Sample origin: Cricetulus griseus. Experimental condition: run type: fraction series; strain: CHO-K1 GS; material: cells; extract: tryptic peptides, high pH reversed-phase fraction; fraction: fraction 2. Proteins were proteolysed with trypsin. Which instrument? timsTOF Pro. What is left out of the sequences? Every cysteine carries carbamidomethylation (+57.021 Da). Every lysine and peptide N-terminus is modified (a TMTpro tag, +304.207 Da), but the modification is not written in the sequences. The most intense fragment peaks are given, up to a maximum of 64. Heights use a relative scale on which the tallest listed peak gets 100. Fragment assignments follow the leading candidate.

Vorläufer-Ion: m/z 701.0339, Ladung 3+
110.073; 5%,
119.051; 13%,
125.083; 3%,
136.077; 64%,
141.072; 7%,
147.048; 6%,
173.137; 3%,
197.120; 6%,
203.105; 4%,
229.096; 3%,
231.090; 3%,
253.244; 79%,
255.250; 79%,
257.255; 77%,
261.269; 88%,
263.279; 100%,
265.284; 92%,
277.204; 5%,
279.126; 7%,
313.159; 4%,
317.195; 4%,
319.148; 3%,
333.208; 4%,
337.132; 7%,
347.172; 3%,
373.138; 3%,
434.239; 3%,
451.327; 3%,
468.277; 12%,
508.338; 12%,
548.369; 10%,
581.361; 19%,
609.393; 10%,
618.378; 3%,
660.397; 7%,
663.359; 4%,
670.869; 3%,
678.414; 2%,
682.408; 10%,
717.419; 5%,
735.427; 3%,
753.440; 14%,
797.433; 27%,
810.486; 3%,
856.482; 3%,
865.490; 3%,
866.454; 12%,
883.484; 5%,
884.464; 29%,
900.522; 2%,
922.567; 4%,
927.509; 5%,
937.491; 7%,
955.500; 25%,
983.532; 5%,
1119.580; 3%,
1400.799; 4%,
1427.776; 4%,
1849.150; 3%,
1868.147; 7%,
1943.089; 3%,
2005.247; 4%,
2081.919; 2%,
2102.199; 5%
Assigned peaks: y2 at 508.338 | y3 at 609.393 | y5 at 753.440 | y7 at 983.532 | b1 at 468.277 | b2 at 581.361 | b3 at 682.408 | b4 at 797.433 | b5 at 884.464 | b6 at 955.500 | y4-H2O at 678.414 | y5-H2O at 735.427 | b5-H2O at 866.454 | b6-H2O at 937.491 | a6 at 927.509 | immonium Y at 136.077
Interpretation: YLTDSAYTEGSTGK (99%)
Explained intensity: 27%
Bond coverage: 10 of 13
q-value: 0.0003
Observed mass: 2100.080 Da
Stretches of unproven order: T8-E9, G10-S11, G13-K14